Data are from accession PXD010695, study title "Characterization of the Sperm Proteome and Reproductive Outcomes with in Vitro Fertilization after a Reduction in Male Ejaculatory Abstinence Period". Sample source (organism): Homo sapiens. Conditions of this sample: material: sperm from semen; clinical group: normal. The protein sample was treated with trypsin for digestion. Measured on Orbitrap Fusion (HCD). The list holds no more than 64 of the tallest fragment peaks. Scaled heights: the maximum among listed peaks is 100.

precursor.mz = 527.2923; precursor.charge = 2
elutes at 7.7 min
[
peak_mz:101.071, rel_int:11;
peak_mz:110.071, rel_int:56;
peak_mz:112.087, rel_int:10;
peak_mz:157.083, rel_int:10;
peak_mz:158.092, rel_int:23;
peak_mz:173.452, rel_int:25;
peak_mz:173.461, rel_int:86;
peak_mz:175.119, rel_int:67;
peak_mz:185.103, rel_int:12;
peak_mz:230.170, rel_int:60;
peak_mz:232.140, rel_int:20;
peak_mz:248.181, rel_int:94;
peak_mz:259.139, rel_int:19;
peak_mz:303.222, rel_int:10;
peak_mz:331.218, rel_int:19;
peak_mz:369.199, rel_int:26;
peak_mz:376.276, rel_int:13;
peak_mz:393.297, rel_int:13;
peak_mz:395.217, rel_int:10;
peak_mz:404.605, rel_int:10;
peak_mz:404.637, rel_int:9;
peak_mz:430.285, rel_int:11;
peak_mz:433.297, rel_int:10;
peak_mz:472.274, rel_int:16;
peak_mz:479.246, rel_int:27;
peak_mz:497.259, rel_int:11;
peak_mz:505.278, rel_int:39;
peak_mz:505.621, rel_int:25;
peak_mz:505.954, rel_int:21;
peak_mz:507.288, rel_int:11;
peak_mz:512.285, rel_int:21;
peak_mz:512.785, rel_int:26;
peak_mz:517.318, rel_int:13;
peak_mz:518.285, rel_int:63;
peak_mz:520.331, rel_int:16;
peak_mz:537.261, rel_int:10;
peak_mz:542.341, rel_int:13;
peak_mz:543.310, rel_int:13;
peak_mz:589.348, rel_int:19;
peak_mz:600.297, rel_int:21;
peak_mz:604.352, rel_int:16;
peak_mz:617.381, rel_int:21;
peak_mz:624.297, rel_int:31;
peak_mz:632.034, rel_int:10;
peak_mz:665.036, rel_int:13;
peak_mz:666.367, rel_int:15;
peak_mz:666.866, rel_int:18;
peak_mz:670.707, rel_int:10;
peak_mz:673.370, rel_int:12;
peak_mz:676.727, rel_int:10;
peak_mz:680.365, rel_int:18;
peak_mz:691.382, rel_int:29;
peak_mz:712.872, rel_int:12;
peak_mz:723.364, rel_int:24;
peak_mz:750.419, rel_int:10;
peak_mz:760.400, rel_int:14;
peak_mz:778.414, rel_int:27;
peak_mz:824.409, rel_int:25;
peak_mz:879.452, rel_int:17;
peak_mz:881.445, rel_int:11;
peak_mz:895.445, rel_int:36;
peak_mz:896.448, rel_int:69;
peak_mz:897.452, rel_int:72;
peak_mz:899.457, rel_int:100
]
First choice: [+229.1629]-TVSSSSTR - 0.99
Modifications: a TMT 6/10/11-plex tag on the N-terminus | Mass error: +3.4 ppm | Explained intensity: 29% | Cleavages seen: 7 of 7 | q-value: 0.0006 | Source protein: Coiled-coil domain-containing protein 178 (CCDC178, Q5BJE1) | Residues: 6-13 | Species: Homo sapiens | Residues whose order the peaks leave open: none
Fragment assignments: 112.087 -> R-NH3 immonium, 158.092 -> y1-NH3, 175.119 -> y1, 230.170 -> whole tag, 259.139 -> y2-NH3, 303.222 -> a1, 331.218 -> b1, 430.285 -> b2, 517.318 -> b3, 518.285 -> parent-H2O²⁺, 537.261 -> y5, 604.352 -> b4, 624.297 -> y6, 673.370 -> b5-H2O, 691.382 -> b5, 723.364 -> y7, 750.419 -> a6, 760.400 -> b6-H2O, 778.414 -> b6